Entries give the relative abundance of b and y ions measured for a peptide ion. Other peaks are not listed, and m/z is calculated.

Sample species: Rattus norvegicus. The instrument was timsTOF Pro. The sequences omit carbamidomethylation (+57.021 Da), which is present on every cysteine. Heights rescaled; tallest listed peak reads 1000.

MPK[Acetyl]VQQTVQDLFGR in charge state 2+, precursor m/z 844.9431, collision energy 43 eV
(379.209, 212) y3
(399.206, 678) b3
(492.293, 658) y4
(498.274, 1000) b4
(607.320, 377) y5
(626.333, 384) b5
(735.378, 82) y6
(754.392, 425) b6
(834.447, 514) y7
(855.439, 370) b7
(935.495, 322) y8
(954.508, 219) b8
(1063.553, 438) y9
(1082.566, 466) b9
(1191.612, 589) y10
(1290.680, 363) y11
(1310.677, 740) b11
(1460.786, 158) y12
(1514.767, 199) b13

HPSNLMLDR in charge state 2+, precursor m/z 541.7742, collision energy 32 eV
(322.151, 292) b3
(436.194, 401) b4
(647.354, 248) y5
(680.318, 635) b6
(761.397, 715) y6
(793.403, 606) b7
(848.429, 343) y7
(908.429, 372) b8
(945.482, 1000) y8

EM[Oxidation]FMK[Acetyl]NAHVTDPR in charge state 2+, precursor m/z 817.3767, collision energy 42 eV
(272.172, 1000) y2
(277.085, 676) b2
(424.154, 581) b3
(488.246, 716) y4
(587.315, 729) y5
(724.374, 986) y6
(725.300, 689) b5
(795.411, 635) y7
(839.343, 689) b6
(909.454, 284) y8
(910.380, 581) b7
(1047.439, 243) b8
(1079.559, 122) y9
(1146.507, 892) b9
(1210.600, 122) y10
(1362.582, 608) b11

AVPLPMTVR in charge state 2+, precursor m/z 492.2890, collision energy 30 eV
(375.235, 378) y3
(506.276, 382) y4
(603.328, 1000) y5
(716.412, 289) y6
(813.465, 285) y7

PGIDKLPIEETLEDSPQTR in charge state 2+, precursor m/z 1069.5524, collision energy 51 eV
(383.193, 484) b4
(511.287, 905) b5
(588.310, 357) y5
(624.372, 310) b6
(832.380, 1000) y7
(834.508, 159) b8
(1046.511, 87) y9
(1092.594, 413) b10
(1514.733, 310) y13

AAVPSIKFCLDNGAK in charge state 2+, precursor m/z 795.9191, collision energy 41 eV
(275.171, 616) y3
(339.203, 1000) b4
(539.319, 384) b6
(617.325, 616) y6
(777.356, 504) y7
(814.482, 224) b8
(924.424, 192) y8
(1052.519, 680) y9
(1165.603, 376) y10
(1349.688, 448) y12

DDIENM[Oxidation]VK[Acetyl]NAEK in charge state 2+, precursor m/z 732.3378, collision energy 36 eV
(231.061, 566) b2
(276.155, 66) y2
(344.145, 422) b3
(347.193, 470) y3
(461.235, 404) y4
(473.188, 518) b4
(587.231, 374) b5
(631.341, 1000) y5
(730.409, 301) y6
(734.266, 301) b6
(833.335, 169) b7
(877.445, 416) y7
(991.488, 560) y8
(1003.440, 211) b8
(1117.483, 458) b9
(1120.530, 163) y9
(1233.614, 608) y10
(1317.563, 169) b11

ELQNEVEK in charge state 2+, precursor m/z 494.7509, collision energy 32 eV
(243.134, 33) b2
(276.155, 495) y2
(375.224, 189) y3
(504.266, 251) y4
(614.278, 135) b5
(618.309, 858) y5
(713.346, 276) b6
(746.368, 1000) y6
(859.452, 160) y7

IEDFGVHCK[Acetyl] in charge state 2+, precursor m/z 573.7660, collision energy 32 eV
(243.134, 142) b2
(349.154, 180) y2
(358.161, 348) b3
(486.213, 434) y3
(562.251, 146) b5
(585.281, 117) y4
(642.303, 415) y5
(661.319, 177) b6
(789.371, 272) y6
(904.398, 1000) y7
(958.409, 272) b8
(1033.441, 253) y8

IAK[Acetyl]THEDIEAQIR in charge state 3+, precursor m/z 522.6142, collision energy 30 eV
(416.262, 202) y3
(456.282, 202) b4
(487.299, 278) y4
(555.781, 448) y9 2+
(606.304, 262) y10 2+
(616.341, 282) y5
(691.357, 214) y11 2+
(726.876, 1000) y12 2+
(729.425, 194) y6
(837.410, 190) b7
(844.452, 113) y7
(950.494, 81) b8
(973.495, 202) y8
(1079.537, 198) b9
(1110.554, 161) y9
(1150.574, 210) b10
(1211.601, 48) y10

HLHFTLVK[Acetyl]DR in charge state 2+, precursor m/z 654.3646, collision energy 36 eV
(251.150, 1000) b2
(290.146, 867) y2
(388.209, 638) b3
(460.251, 800) y3
(559.320, 314) y4
(672.404, 486) y5
(773.452, 581) y6
(848.478, 600) b7
(920.520, 829) y7
(1018.583, 428) b8
(1057.579, 905) y8
(1170.663, 190) y9

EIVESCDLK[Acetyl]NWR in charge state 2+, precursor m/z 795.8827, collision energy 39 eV
(243.134, 553) b2
(342.202, 505) b3
(361.198, 617) y2
(471.245, 537) b4
(475.241, 840) y3
(558.277, 399) b5
(645.347, 670) y4
(718.308, 324) b6
(758.431, 814) y5
(833.335, 229) b7
(873.458, 340) y6
(946.419, 245) b8
(1033.488, 1000) y7
(1116.524, 282) b9
(1120.520, 617) y8
(1230.567, 292) b10
(1249.563, 644) y9
(1348.631, 149) y10
(1416.646, 112) b11